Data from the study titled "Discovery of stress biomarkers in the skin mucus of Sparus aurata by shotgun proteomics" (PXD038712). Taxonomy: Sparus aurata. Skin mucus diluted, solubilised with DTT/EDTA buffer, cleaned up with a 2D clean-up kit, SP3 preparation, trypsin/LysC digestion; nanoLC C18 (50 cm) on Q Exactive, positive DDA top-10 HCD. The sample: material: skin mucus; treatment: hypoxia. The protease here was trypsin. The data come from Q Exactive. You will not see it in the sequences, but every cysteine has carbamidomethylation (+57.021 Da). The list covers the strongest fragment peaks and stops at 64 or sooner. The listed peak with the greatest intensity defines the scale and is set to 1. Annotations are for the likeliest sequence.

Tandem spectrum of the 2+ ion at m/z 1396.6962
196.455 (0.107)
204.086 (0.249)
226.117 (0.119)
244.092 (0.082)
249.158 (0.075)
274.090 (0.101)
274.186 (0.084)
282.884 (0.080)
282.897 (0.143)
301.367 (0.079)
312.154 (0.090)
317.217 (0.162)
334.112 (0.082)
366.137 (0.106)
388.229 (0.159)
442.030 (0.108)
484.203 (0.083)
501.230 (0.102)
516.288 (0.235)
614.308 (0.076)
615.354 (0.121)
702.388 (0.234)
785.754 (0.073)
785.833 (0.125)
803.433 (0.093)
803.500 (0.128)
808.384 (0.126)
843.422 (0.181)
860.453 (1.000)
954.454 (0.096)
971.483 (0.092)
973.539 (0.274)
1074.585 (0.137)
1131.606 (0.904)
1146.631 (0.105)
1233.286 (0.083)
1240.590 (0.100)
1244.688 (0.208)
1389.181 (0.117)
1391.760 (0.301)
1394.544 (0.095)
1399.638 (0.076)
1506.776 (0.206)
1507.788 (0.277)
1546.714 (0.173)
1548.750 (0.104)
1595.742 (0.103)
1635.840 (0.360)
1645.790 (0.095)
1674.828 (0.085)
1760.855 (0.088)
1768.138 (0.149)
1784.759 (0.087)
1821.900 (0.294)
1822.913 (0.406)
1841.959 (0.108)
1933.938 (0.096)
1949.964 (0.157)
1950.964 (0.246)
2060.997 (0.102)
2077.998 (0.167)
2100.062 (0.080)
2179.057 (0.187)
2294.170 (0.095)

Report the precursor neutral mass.
In daltons, 2791.378, from (m/z − 1.00728) × 2.

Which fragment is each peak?
| m/z | ion |
|---|---|
| 244.092 | EN internal |
| 274.186 | y2 |
| 388.229 | y3 |
| 484.203 | b5-NH3 |
| 501.230 | b5 |
| 516.288 | y4 |
| 614.308 | b6 |
| 615.354 | y5 |
| 702.388 | y6 |
| 803.433 | y7 |
| 843.422 | b8 |
| 860.453 | y8 |
| 954.454 | b9-NH3 |
| 971.483 | b9 |
| 973.539 | y9 |
| 1074.585 | y10 |
| 1131.606 | y11 |
| 1244.688 | y12 |
| 1391.760 | y13 |
| 1506.776 | y14 |
| 1507.788 | y14 M+1 |
| 1635.840 | y15 |
| 1821.900 | y16 |
| 1822.913 | y16 M+1 |
| 1949.964 | y17 |
| 1950.964 | y17 M+1 |
| 2060.997 | y18-NH3 |
| 2077.998 | y18 |
| 2179.057 | y19 |

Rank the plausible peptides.
LGSENLTQQWEDFLGTIGTSVQNVR
ID confidence: 0.99

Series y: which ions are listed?
y2, y3, y4, y5, y6, y7, y8, y9, y10, y11, y12, y13, y14, y15, y16, y17, y18 and y19.

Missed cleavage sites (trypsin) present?
The peptide contains none.

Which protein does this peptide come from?
DCC-interacting protein 13-alpha (APPL1, A0A671X9V0), residues 213 to 237.